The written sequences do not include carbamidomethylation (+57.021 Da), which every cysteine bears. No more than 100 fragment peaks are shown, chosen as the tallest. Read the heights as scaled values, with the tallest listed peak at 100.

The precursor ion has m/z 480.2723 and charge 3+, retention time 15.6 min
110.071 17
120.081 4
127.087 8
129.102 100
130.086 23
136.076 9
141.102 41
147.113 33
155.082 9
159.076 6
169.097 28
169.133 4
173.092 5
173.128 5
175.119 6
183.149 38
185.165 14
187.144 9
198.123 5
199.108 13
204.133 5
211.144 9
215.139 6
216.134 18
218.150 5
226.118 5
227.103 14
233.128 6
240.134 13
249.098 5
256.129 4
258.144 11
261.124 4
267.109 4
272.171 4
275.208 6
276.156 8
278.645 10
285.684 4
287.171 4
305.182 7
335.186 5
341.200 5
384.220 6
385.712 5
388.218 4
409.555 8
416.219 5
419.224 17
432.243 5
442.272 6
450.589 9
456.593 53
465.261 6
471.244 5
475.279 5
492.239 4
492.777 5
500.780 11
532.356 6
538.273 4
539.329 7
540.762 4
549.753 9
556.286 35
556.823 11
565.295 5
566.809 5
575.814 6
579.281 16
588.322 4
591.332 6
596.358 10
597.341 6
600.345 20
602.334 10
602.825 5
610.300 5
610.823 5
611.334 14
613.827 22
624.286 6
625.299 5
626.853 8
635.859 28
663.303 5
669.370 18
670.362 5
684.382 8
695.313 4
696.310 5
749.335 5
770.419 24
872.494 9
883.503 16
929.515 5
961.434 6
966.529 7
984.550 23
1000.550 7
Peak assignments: 147.113 [y1] | 218.150 [y2] | 305.182 [y3] | 419.224 [y4] | 556.286 [y5] | 278.645 [y5^2+] | 669.370 [y6] | 335.186 [y6^2+] | 770.419 [y7] | 385.712 [y7^2+] | 883.503 [y8] | 984.550 [y9] | 492.777 [y9^2+] | 556.823 [y10^2+] | 600.345 [y11^2+] | 635.859 [y12^2+] | 684.382 [y13^2+] | 456.593 [y13^3+] | 169.097 [b2] | 240.134 [b3] | 442.272 [b9^2+] | 611.334 [b12^2+] | 129.102 [y1-H2O] | 130.086 [y1-NH3] | 287.171 [y3-H2O] | 538.273 [y5-H2O] | 966.529 [y9-H2O] | 591.332 [y11-H2O^2+] | 626.853 [y12-H2O^2+] | 602.334 [b12-H2O^2+] | 602.825 [b12-NH3^2+] | 141.102 [a2] | 159.076 [internal AS] | 187.144 [internal TL-CO] | 198.123 [internal SK-H2O] | 215.139 [internal TL] | 216.134 [internal SK] | 256.129 [internal PAS] | 388.218 [internal ASKT] | 110.071 [Imm-H]
Hits:
* APASKTLTLHNSAK (0.99)
PTMs: none
Molecular formula: C62H107N19O20
Mass error: +0.8 ppm
Share of listed intensity explained: 60%
Bonds covered: 13 of 13
Order taken from the database: none

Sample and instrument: Experimental condition: run type: standard. The spectra were recorded with HCD fragmentation. No biological sample was used; the peptides were synthesised.